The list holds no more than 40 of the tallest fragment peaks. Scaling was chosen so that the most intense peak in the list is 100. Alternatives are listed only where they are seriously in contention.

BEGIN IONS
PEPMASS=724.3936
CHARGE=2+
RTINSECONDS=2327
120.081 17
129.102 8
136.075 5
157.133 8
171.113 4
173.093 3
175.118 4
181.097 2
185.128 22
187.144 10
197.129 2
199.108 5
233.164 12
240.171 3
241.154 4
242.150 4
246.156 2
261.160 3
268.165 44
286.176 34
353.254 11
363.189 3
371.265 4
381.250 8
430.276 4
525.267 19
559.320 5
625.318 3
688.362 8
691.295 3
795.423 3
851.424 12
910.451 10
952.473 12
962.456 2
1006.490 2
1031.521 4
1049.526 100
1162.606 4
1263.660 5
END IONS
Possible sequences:
- ATLLFERQQWR: 90%
Mods: none; Chemical formula: C66H102N20O17; Monoisotopic mass: 1446.7732 Da; Intensity explained: 60%; Bond coverage: 4 of 10; From protein: RIB43A-like with coiled-coils protein 2 (RIBC2, Q9H4K1); Species: Homo sapiens; Neutral mass: 1446.773 Da; Order not shown by the fragments: A1-T2, F5-W10
Fragment ions: imm. F at 120.081, b2 at 173.093, y1 at 175.118, internal-LF-CO at 233.164, internal-LF at 261.160, b3-H2O at 268.165, b3 at 286.176, b4-H2O at 381.250, y7++ at 525.267, y7-H2O at 1031.521, y7 at 1049.526, y8 at 1162.606

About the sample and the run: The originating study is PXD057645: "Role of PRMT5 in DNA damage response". Source organism: Homo sapiens. Conditions of this sample: treatment: untreated. Proteolysis: trypsin. For these measurements the instrument was Orbitrap Exploris 240 and fragmentation was done by HCD.